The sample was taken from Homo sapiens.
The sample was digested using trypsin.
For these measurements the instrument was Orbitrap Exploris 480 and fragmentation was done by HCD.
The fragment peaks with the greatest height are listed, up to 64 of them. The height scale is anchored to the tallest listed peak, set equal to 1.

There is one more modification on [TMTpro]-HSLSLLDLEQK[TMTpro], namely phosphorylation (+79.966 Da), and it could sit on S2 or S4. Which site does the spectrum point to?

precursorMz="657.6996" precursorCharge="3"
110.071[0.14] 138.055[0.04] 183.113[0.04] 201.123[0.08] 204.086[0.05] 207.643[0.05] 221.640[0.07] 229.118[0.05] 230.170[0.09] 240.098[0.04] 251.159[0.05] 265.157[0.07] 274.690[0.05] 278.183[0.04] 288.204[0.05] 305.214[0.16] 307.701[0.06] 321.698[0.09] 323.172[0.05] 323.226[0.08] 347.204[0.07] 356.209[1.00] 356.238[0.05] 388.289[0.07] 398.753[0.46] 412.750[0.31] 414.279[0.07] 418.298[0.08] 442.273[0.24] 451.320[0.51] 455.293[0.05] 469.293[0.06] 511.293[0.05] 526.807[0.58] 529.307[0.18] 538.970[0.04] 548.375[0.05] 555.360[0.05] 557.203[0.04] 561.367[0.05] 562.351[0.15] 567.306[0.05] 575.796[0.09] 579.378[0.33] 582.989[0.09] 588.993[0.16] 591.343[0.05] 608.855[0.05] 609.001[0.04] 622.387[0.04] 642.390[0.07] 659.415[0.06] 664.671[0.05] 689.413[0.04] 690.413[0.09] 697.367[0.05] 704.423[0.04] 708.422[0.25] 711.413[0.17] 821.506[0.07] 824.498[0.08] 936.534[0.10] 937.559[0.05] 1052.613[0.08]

Ion(s) b3(2+) at 321.698, b2 at 529.307 and b3 at 642.390: match for S4, no match for S2. The modified residue is S4: [TMTpro]-HSLS[Phospho]LLDLEQK[TMTpro].

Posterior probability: 99%
Peak labels:
| m/z | ion |
|---|---|
| 110.071 | imm(H) |
| 183.113 | SL-H2O internal |
| 201.123 | SL internal |
| 221.640 | b1(2+) |
| 229.118 | LD internal |
| 265.157 | b2(2+) |
| 305.214 | intact tag |
| 321.698 | b3(2+) |
| 356.209 | b4-H3PO4(2+) |
| 412.750 | b5-H3PO4(2+) |
| 414.279 | a1 |
| 442.273 | b1 |
| 451.320 | y1 |
| 469.293 | b6-H3PO4(2+) |
| 511.293 | b2-H2O |
| 526.807 | b7-H3PO4(2+) |
| 529.307 | b2 |
| 561.367 | y2-H2O |
| 562.351 | y2-NH3 |
| 575.796 | b7(2+) |
| 579.378 | y2 |
| 642.390 | b3 |
| 690.413 | y3-H2O |
| 708.422 | y3 |
| 711.413 | b4-H3PO4 |
| 821.506 | y4 |
| 824.498 | b5-H3PO4 |
| 936.534 | y5 |
| 1052.613 | b7-H3PO4 |